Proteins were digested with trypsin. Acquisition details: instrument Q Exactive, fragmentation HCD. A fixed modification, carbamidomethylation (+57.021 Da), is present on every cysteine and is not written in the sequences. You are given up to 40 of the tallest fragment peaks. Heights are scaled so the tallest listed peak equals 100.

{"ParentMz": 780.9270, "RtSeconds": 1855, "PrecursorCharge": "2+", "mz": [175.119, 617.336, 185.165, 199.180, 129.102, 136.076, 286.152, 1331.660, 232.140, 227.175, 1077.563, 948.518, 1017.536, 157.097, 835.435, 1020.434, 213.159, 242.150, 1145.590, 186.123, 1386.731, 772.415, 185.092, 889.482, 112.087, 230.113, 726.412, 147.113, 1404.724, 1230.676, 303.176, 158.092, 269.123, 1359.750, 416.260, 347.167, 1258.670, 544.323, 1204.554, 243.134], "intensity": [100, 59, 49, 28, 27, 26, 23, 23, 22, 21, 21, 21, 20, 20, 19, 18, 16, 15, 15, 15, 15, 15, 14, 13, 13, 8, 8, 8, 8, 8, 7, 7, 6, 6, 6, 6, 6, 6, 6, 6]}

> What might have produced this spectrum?
VIDRELYQQLQR (confidence 99%)

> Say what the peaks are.
112.087 -> immonium R-NH3, 136.076 -> immonium Y, 158.092 -> y1-NH3, 175.119 -> y1, 185.165 -> a2, 213.159 -> b2, 242.150 -> internal-QL, 243.134 -> internal-EL, 286.152 -> y2-NH3, 303.176 -> y2, 416.260 -> y3, 544.323 -> y4, 617.336 -> y9++, 726.412 -> b6, 772.415 -> precursor-NH3++, 835.435 -> y6, 889.482 -> b7, 948.518 -> y7, 1017.536 -> b8, 1077.563 -> y8, 1145.590 -> b9, 1230.676 -> a10, 1258.670 -> b10, 1331.660 -> y10-NH3, 1386.731 -> b11